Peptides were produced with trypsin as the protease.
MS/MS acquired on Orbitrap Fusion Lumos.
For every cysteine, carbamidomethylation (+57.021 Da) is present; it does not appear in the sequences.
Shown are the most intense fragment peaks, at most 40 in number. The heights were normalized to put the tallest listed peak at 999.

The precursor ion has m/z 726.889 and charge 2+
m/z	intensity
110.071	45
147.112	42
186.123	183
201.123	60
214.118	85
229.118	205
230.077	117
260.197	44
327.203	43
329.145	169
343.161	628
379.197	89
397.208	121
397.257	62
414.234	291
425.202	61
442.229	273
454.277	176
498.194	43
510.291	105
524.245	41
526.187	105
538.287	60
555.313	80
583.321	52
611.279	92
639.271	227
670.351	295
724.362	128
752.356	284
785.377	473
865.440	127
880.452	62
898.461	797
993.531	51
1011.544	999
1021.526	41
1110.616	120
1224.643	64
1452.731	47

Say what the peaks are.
[(147.11, "y1 +K"), (260.20, "y2 +I"), (397.26, "y3 +H"), (454.28, "y4 +G"), (583.32, "y5 +E"), (670.35, "y6 +S"), (785.38, "y7 +D"), (898.46, "y8 +L"), (1011.54, "y9 +L"), (1110.62, "y10 +V"), (229.12, "b2 +LD"), (343.16, "b3 +N"), (442.23, "b4 +V"), (555.31, "b5 +L"), (880.45, "y8-H2O"), (993.53, "y9-H2O"), (425.20, "b4-NH3"), (538.29, "b5-NH3"), (201.12, "a2"), (414.23, "a4"), (186.12, "int. NV-CO"), (214.12, "int. NV"), (230.08, "int. DN"), (327.20, "int. NVL"), (329.15, "int. DNV"), (110.07, "imm H")]

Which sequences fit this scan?
#1 LDNVLLDSEGHIK [99%]

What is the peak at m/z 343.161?
m/z 343.161, ion b3, the first 3 residues (LDN), charge 1+.

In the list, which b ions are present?
b2, b3, b4 and b5.

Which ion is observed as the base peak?
m/z 1011.544, ion y9, the last 9 residues (LLDSEGHIK), charge 1+.